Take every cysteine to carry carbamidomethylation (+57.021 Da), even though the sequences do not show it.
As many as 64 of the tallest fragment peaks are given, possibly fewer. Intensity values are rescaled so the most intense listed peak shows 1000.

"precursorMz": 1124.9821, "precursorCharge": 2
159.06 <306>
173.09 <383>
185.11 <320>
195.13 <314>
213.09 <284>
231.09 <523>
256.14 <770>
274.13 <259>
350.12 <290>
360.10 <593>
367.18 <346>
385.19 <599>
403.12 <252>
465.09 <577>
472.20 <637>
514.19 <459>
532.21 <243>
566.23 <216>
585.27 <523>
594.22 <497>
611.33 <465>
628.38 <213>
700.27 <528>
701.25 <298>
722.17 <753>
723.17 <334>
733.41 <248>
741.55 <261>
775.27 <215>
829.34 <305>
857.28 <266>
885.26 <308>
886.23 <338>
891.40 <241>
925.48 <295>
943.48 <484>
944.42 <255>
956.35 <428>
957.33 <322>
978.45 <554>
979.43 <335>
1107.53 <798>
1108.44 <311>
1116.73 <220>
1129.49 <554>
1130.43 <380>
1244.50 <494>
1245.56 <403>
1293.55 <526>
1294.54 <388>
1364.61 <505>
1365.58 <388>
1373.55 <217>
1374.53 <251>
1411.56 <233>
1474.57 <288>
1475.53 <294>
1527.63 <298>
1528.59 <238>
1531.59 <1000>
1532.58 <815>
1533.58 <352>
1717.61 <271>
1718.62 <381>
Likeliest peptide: TATEEWGTEDWNEDLSETK(+8.01)
Estimated probability: 99%
Elemental formula: C89[13C]6H137N21[15N]2O40
Error: -1.7 ppm
Explained intensity: 45%
Backbone bonds with an ion: 16 of 18
Taxon: Homo sapiens
Residues whose order the peaks leave open: T1-A2, T18-K19
Peaks accounted for: 1531.59 (y13); 1532.58 (y13 M+1); 256.14 (y2); 472.20 (y4); 385.19 (y3); 1129.49 (y9); 700.27 (y6); 585.27 (y5); 1244.50 (y10); 943.48 (y8); 514.19 (b5-H2O); 1245.56 (y10 M+1); 173.09 (b2); 1130.43 (y9 M+1); 159.06 (Imm-W); 829.34 (y7); 701.25 (y6 M+1); 925.48 (y8-H2O); 1475.53 (y12 M+1); 1474.57 (y12); 1717.61 (y14); 274.13 (b3); 944.42 (y8 M+1); 403.12 (b4); 532.21 (b5); 1373.55 (y11); 775.27 (b7)

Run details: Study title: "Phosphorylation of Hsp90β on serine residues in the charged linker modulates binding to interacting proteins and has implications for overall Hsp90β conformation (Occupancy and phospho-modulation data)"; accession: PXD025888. Sample species: Homo sapiens. Instrument | Orbitrap Fusion. Fragment tolerance: 0.5 m/z.